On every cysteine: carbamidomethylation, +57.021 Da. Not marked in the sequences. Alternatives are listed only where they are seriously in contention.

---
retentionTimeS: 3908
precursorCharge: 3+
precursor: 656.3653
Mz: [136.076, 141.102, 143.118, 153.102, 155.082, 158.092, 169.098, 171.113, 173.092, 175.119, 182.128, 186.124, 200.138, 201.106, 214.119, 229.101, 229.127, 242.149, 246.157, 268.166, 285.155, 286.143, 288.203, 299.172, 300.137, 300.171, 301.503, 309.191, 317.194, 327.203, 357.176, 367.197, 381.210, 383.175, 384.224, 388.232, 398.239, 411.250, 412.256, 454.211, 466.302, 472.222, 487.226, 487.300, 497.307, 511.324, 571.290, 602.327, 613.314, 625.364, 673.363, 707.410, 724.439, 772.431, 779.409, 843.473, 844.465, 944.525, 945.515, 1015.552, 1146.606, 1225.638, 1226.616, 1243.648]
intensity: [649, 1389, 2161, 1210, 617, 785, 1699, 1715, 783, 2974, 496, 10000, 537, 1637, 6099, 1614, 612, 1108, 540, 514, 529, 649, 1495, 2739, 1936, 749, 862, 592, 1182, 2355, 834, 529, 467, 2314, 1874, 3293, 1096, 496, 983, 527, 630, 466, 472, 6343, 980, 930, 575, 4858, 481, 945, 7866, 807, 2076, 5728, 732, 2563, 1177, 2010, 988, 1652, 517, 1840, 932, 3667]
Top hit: NVLGIQVPMATAVADVAAAR
Match confidence: 99%
Elemental formula: C85H147N25O26S; Theoretical neutral mass: 1966.0670 Da; Explained intensity: 84%
Fragment matches: {"143.12": "int(LG-CO)", "155.08": "int(AT-H2O)", "158.09": "y1-NH3", "171.11": "int(LG)", "173.09": "int(AT)", "175.12": "y1", "186.12": "a2", "201.11": "int(PM-CO)", "214.12": "b2", "229.10": "int(PM)", "229.13": "y2-NH3", "242.15": "int(IQ)", "246.16": "y2", "286.14": "int(VAD)", "299.17": "int(GIQ)", "300.14": "int(PMA)", "300.17": "y3-NH3", "309.19": "b3-H2O", "317.19": "y3", "327.20": "b3", "357.18": "int(AVAD)", "367.20": "b4-NH3", "384.22": "b4", "388.23": "y4", "398.24": "int(GIQV)", "412.26": "int(LGIQ)", "472.22": "int(PMATA)", "487.30": "y5", "497.31": "b5", "571.29": "int(PMATAV)", "602.33": "y6", "613.31": "y13-H2O^2", "625.36": "b6", "673.36": "y7", "707.41": "b7-NH3", "724.44": "b7", "772.43": "y8", "843.47": "y9", "944.53": "y10", "1015.55": "y11", "1146.61": "y12", "1225.64": "y13-H2O", "1226.62": "y13-NH3", "1243.65": "y13"}

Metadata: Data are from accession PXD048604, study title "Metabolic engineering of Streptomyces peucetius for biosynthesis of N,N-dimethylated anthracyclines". Sample origin: Streptomyces peucetius subsp. caesius. Digest: trypsin. Instrument: Q Exactive HF; fragmentation: HCD.